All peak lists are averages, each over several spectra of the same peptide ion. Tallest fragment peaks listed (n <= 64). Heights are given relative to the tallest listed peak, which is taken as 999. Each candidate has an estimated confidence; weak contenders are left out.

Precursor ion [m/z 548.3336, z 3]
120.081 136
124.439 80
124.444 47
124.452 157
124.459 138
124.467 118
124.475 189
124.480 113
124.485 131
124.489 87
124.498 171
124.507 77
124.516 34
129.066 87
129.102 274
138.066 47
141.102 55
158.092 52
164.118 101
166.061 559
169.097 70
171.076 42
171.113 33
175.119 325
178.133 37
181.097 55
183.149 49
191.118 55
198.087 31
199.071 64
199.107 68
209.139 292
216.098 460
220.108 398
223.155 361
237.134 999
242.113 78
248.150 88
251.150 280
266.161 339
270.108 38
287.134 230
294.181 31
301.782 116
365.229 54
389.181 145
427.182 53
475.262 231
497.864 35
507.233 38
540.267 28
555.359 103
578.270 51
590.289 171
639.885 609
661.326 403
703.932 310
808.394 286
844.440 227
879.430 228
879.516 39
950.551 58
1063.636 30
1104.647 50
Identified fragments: 158.09 is y1-NH3, 175.12 is y1, 209.14 is a2, 237.13 is b2, 365.23 is b3, 555.36 is y5, 639.89 is y12²⁺, 703.93 is y13²⁺, 879.52 is y8-NH3, 950.55 is y9-NH3, 1063.64 is y10-NH3
Candidate: VHKPTLAANRPAIVR
Reliability: fairly confident, 90%
PTMs: none
Elemental formula: C73H127N25O18
Monoisotopic mass: 1641.9791 Da
Intensity explained: 28%
Source protein: Phosphoenolpyruvate synthase (ppsA, P23538)
Position in protein: 243-257
Protein's organism: Escherichia coli

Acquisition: The sample was obtained from Escherichia coli. The peptide ions were fragmented by HCD.